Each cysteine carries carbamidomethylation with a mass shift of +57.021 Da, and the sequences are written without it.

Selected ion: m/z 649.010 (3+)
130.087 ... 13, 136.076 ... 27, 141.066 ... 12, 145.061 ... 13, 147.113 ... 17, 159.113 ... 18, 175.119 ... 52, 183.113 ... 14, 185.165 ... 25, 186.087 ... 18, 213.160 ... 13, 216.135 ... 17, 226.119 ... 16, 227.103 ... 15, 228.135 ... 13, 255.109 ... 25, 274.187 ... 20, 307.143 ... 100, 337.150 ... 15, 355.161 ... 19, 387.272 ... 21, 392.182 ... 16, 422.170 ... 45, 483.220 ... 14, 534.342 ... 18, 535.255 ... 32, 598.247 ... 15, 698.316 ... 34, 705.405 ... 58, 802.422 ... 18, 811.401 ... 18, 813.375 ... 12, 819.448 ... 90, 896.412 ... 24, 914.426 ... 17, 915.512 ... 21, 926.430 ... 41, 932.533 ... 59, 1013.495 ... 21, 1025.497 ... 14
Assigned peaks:
- 175.119: y1 +R
- 274.187: y2 +V
- 387.272: y3 +I
- 534.342: y4 +F
- 705.405: y6 +GN
- 819.448: y7 +N
- 932.533: y8 +L
- 216.135: b2 +KS
- 813.375: b7
- 914.426: b8 +T
- 1013.495: b9 +V
- 802.422: y7-NH3
- 915.512: y8-NH3
- 896.412: b8-H2O
- 185.165: internal VL-CO
- 213.160: internal VL
- 227.103: internal PE
- 228.135: internal LN
- 337.150: internal PEQ-H2O
- 355.161: internal PEQ
- 483.220: internal PEQQ
- 598.247: internal PEQQD
Assignment: KSPEQQDTVLNGNFIVR, near certain
Theoretical neutral mass: 1944.0065 Da
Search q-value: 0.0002
Measured neutral mass: 1944.008 Da
Order not fixed by the main ion series: K1-S2, P3-D7, G12-N13
Another precursor seems to contribute: GAGSVDLYLDCK (2+, m/z 649.31): y1 147.113, b3 186.087, y2 307.143, y3 422.170, y4 535.255, y5 698.316, y6 811.401, y7 926.430, y8 1025.497

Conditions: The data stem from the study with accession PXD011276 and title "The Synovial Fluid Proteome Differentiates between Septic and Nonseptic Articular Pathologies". The sample comes from Equus caballus. The sample: material: synovial fluid; health: healthy; collection: post mortem, abattoir; extract: ProteoMiner low-abundance protein enrichment, on-bead tryptic digest. The digestion used trypsin. Instrument for these spectra: Q Exactive.